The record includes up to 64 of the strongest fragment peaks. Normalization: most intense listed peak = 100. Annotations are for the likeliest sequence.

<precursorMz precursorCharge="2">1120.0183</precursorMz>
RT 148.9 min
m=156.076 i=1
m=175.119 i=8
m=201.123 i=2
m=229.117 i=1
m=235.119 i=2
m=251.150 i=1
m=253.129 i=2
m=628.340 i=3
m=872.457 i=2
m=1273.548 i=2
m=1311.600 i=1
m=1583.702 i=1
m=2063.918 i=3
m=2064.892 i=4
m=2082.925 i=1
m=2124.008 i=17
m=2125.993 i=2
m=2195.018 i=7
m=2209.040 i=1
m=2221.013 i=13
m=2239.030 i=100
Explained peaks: no assignments
Likeliest peptide: no reliable match

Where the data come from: Species of origin: Schistosoma mansoni. Sample details: material: male head; time: adult, 45 days after mouse infection; sex: male. Cleavage enzyme: trypsin.